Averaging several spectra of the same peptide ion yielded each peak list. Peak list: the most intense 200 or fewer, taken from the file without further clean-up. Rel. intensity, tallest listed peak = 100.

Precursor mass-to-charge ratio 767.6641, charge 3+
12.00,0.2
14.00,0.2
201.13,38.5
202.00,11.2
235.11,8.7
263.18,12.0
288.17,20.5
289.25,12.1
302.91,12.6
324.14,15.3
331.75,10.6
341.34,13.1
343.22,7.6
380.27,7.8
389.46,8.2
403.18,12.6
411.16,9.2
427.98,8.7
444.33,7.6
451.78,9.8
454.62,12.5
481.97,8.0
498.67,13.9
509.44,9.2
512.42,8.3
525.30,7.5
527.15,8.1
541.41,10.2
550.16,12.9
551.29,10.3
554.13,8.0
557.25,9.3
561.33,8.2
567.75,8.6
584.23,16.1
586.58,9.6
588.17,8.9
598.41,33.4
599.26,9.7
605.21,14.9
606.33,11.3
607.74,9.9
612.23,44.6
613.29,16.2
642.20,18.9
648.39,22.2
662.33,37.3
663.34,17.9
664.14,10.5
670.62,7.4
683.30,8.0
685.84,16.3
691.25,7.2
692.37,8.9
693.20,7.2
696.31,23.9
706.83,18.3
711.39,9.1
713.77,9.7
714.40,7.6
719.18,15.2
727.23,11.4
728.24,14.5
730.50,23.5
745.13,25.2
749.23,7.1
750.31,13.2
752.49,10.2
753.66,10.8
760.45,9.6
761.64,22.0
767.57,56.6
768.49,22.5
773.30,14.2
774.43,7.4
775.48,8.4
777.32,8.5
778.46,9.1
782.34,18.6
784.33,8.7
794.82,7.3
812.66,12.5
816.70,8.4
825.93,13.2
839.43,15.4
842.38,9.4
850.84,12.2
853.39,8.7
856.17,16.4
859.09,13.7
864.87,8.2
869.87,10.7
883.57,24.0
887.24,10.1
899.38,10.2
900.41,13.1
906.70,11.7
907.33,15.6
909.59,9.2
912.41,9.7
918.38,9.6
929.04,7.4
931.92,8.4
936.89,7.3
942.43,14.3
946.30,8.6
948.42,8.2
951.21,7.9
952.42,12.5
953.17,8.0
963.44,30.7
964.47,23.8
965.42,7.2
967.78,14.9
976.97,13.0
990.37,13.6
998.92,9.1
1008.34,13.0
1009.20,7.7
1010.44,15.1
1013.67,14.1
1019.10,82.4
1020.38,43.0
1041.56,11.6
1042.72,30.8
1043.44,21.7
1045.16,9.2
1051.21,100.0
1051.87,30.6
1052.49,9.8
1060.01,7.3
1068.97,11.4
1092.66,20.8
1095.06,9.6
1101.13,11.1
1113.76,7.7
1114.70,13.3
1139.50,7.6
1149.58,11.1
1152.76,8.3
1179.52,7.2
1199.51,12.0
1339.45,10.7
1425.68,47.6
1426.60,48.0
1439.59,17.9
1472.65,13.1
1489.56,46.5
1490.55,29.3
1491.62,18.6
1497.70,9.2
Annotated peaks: y4 at 605.21; y5 +G at 662.33; y6 +D at 777.32; y8 +GE at 963.44; y9 +W at 1149.58; y12 +PEN at 1489.56; y17²⁺ at 1051.21; b2 +TV at 201.13; b3 +S at 288.17; b17²⁺ at 990.37; y5 iso1 at 663.34; y8 iso1 at 964.47; y12 iso1 at 1490.55
Candidates:
  TVSNSWHPENWGEDGPWM[+15.9949]R | 98%
Bond coverage: 9 of 18

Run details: The sample was sourced from Escherichia coli. The fragmentation method was HCD. Low-resolution MS/MS; allow 0.5 m/z on fragment masses.